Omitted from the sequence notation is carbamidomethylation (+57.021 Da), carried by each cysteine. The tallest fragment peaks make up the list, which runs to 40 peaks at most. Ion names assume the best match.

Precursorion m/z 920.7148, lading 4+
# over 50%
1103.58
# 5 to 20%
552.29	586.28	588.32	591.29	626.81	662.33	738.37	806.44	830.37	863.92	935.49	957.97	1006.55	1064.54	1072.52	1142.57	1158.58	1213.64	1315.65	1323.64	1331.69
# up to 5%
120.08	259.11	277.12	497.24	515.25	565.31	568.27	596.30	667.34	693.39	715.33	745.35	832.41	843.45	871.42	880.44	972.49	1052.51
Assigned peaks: 1103.58 = y9; 935.49 = y7; 1331.69 = y11; 806.44 = y6; 552.29 = y9++; 1006.55 = y8; 259.11 = b2-H2O; 715.33 = internal PDEPLY; 667.34 = internal PAEQIQ; 277.12 = b2; 120.08 = F immonium; 565.31 = y4
Top hit: (ac)-SFVPDEPLYDFDKTPVIEITDIPAEQIQYVR (confidence 60%)
Measured neutral mass: 3678.830 Da

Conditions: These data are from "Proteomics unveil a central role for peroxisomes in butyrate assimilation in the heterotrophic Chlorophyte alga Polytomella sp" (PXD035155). Source organism: Polytomella sp. SAG 198.80. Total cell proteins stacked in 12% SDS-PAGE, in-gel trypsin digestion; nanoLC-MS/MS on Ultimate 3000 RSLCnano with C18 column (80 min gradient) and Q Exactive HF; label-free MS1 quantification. The sample: strain: SAG 198.80; material: cells; medium: HAP medium with acetate (1 gC/L); time: exponential growth phase. Digestion enzyme: trypsin. Acquisition instrument: Q Exactive HF.